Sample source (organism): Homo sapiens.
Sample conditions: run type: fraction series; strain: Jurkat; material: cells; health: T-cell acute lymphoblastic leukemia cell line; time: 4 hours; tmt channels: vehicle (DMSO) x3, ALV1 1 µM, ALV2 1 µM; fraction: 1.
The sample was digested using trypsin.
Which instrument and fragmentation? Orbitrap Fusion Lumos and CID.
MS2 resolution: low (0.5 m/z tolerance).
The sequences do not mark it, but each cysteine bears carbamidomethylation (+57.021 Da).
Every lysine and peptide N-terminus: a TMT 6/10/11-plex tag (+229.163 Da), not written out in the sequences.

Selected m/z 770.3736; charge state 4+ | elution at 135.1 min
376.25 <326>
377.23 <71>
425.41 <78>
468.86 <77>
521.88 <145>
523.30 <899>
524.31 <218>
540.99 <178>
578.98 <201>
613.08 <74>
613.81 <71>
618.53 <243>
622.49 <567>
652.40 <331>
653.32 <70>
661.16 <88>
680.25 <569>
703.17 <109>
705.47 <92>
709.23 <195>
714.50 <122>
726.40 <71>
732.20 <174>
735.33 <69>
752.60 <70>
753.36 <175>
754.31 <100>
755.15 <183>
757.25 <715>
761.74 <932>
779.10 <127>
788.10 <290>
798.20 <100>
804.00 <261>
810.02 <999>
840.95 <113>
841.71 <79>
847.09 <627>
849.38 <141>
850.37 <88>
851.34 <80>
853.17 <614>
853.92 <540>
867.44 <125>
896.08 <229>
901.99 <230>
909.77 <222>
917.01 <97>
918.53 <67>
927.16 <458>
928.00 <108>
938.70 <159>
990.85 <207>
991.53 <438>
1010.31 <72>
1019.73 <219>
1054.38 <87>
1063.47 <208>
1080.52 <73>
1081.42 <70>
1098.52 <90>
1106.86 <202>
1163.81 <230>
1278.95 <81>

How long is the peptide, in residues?
Number of residues: 23.

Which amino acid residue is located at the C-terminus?
K, lysine.

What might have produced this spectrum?
FGHVDQENSPSFMFQGSSNTEFK (99%)

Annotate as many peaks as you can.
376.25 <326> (y1)
377.23 <71> (?)
425.41 <78> (?)
468.86 <77> (?)
521.88 <145> (b7(2+))
523.30 <899> (y2)
524.31 <218> (y2 isotope)
540.99 <178> (?)
578.98 <201> (b8(2+))
613.08 <74> (?)
613.81 <71> (y9(2+))
618.53 <243> (?)
622.49 <567> (b9(2+))
652.40 <331> (y3)
653.32 <70> (y3 isotope)
661.16 <88> (?)
680.25 <569> (?)
703.17 <109> (?)
705.47 <92> (b11-H2O(2+))
709.23 <195> (?)
714.50 <122> (b11(2+))
726.40 <71> (?)
732.20 <174> (?)
735.33 <69> (y4-H2O)
752.60 <70> (?)
753.36 <175> (y4)
754.31 <100> (y4 isotope)
755.15 <183> (?)
757.25 <715> (?)
761.74 <932> (?)
779.10 <127> (b12-H2O(2+))
788.10 <290> (b12(2+))
798.20 <100> (?)
804.00 <261> (?)
810.02 <999> (?)
840.95 <113> (?)
841.71 <79> (?)
847.09 <627> (?)
849.38 <141> (y5-H2O)
850.37 <88> (y5-H2O isotope)
851.34 <80> (?)
853.17 <614> (b13(2+))
853.92 <540> (?)
867.44 <125> (y5)
896.08 <229> (?)
901.99 <230> (?)
909.77 <222> (?)
917.01 <97> (?)
918.53 <67> (?)
927.16 <458> (b14(2+))
928.00 <108> (?)
938.70 <159> (?)
990.85 <207> (b15(2+))
991.53 <438> (?)
1010.31 <72> (?)
1019.73 <219> (b16(2+))
1054.38 <87> (?)
1063.47 <208> (b17(2+))
1080.52 <73> (y8-H2O)
1081.42 <70> (?)
1098.52 <90> (y8)
1106.86 <202> (b18(2+))
1163.81 <230> (b19(2+))
1278.95 <81> (b21(2+))

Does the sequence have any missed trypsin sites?
The peptide contains none.

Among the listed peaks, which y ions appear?
y1, y2, y3, y4, y5, y8 and y9.

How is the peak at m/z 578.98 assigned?
m/z 578.98 is due to b8(2+), that is, the first 8 residues (FGHVDQEN), charge 2+.